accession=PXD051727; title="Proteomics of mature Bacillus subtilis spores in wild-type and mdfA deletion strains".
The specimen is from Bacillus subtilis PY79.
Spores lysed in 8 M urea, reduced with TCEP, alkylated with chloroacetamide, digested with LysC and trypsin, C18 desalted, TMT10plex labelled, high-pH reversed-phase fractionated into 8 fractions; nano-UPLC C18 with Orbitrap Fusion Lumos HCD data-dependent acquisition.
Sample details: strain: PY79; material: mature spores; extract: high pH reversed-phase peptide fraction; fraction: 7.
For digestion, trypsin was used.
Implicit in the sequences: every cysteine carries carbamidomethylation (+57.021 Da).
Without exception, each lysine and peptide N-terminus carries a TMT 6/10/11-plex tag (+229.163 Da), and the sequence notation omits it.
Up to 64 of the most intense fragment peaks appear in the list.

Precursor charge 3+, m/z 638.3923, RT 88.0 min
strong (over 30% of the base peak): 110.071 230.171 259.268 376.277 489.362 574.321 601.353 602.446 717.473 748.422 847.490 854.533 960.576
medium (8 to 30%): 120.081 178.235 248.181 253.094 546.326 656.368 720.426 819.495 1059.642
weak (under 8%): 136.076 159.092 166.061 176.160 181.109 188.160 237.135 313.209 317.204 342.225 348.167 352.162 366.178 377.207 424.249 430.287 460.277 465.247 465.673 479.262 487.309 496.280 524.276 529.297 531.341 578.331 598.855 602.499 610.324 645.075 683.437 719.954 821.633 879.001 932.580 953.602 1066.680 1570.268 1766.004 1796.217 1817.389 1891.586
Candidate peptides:
  SLGNFVLVHDIIK (0.99)
Formula: C84[13C]8H151N19[15N]2O22 | Precursor error: -0.0 ppm | Matched intensity: 72% | Bond coverage: 12 of 12 | Measured neutral mass: 1912.155 Da | Residues whose order the peaks leave open: none
Matched peaks:
748.422 → b_5
847.490 → b_6
717.473 → y_4
854.533 → y_5
960.576 → b_7
601.353 → b_4
376.277 → y_1
602.446 → y_3
489.362 → y_2
110.071 → Imm-H
230.171 → cleaved tag
1059.642 → b_8
120.081 → Imm-F
720.426 → a_5
253.094 → int HD
819.495 → a_6
656.368 → b_10 2+
953.602 → y_6
366.178 → int HDI
352.162 → int VHD
487.309 → b_3
237.135 → int VH
1066.680 → y_7
465.247 → int LVHD
430.287 → b_2
932.580 → a_7
598.855 → b_9 2+
479.262 → int HDII
317.204 → b_1